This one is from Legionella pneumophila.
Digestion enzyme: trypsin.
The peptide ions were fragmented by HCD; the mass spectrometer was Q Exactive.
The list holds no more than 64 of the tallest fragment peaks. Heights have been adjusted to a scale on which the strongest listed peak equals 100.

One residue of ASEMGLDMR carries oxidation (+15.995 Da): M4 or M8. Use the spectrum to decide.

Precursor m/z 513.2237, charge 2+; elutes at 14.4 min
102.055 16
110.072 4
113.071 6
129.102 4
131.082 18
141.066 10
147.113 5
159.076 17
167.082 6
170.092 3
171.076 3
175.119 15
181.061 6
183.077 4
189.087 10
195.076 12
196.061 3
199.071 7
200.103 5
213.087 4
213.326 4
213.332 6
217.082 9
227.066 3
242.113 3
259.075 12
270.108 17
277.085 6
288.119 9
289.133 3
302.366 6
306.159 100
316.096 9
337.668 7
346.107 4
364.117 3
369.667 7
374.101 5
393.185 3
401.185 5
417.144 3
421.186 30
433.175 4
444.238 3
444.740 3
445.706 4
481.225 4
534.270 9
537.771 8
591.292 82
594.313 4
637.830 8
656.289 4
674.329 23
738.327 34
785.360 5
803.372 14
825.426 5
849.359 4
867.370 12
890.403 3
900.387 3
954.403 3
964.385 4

The modification must be on M4, not on M8, to fit y2+ at 306.159, y3+ at 421.186 and y5+ at 591.292. site: M4 | peptide: ASEM[Oxidation]GLDMR.

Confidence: 99%
Fragment ions: y1+ 175.119, y2+ 306.159, y3+ 421.186, y4+ 534.270, y5+ 591.292, y6+ 738.327, y6++ 369.667, y7+ 867.370, y8+ 954.403, b2+ 159.076, b3+ 288.119, y2-NH3+ 289.133, y6-CH4SO+ 674.329, y6-CH4SO++ 337.668, y7-CH4SO+ 803.372, y7-H2O+ 849.359, y8-CH4SO+ 890.403, b2-H2O+ 141.066, b3-H2O+ 270.108, b4-H2O+ 417.144, b7-CH4SO+ 656.289, a2+ 131.082, precursor-CH4SO++ 481.225, int. SE-CO 189.087, int. SE-H2O 199.071, int. SE 217.082, int. EM[Oxidation]-H2O 259.075, int. EM[Oxidation] 277.085, int. SEM[Oxidation]-H2O 346.107, int. SEM[Oxidation] 364.117, int. M[Oxidation]GLD 433.175, immonium E 102.055